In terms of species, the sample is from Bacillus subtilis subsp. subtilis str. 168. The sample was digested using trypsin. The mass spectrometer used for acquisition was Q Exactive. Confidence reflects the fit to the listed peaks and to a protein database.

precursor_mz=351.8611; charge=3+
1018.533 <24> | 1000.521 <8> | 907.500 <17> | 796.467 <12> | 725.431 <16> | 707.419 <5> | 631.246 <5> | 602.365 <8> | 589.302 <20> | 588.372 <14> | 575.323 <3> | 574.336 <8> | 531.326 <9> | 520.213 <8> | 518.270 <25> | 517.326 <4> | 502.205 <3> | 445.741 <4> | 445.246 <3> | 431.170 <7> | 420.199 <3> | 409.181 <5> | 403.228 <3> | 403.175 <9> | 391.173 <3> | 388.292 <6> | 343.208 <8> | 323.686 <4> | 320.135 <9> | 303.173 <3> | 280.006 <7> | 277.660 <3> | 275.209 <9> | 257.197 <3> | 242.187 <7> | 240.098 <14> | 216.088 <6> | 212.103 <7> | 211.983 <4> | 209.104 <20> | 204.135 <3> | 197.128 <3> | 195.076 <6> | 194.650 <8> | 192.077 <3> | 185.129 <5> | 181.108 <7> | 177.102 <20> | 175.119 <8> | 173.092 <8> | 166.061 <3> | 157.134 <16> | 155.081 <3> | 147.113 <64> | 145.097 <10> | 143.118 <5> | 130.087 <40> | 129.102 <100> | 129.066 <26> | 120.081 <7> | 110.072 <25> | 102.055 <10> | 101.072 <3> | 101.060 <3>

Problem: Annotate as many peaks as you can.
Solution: [(147.11, "y1 +K"), (275.21, "y2 +K"), (388.29, "y3 +L"), (194.65, "y3++"), (588.37, "y5 +AE"), (725.43, "y6 +H"), (796.47, "y7 +A"), (129.10, "y1-H2O"), (130.09, "y1-NH3"), (257.20, "y2-H2O"), (707.42, "y6-H2O"), (907.50, "y8-NH3"), (240.10, "b2-H2O"), (520.21, "b5-NH3"), (102.06, "a1"), (409.18, "internal AHAE"), (101.07, "Imm-Q"), (110.07, "Imm-H")]

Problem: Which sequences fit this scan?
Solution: EQAHAELKK
Confidence: firm, 99%

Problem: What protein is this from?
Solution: Oxygen-independent coproporphyrinogen-III oxidase-like protein HemZ (hemZ, Q796V8), residues 130 to 138.